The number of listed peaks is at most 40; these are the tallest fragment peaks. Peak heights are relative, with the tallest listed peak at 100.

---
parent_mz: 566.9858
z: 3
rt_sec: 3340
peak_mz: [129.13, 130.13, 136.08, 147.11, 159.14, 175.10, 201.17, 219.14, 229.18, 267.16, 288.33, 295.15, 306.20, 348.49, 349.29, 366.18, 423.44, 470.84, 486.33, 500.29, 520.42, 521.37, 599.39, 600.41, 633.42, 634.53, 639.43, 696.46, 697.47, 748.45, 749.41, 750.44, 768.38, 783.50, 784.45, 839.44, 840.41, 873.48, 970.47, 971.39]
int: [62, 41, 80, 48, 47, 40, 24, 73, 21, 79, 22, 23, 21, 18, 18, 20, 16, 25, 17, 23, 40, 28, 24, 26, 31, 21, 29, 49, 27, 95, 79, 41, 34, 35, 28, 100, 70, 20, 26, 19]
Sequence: RYSLIDPASPPELLK [almost certain]
Modifications: none | Error: +0.2 ppm | Matched intensity: 33% | Cleavages seen: 8 of 14 | Observed mass: 1697.936 Da
Peaks accounted for: 129.13 -> a1+ or y1-H2O+, 136.08 -> immonium Y, 147.11 -> y1+, 423.44 -> b7++, 520.42 -> b4+, 599.39 -> y5+, 633.42 -> b5+, 696.46 -> y6+, 697.47 -> y6+ isotope, 748.45 -> b6+, 783.50 -> y7+

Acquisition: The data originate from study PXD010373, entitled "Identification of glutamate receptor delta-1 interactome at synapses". The sample analysed here came from Mus musculus. Digestion enzyme: trypsin. Spectra from Orbitrap Fusion Lumos, fragmentation method HCD. Fragment masses are of low resolution, good to about 0.5 m/z.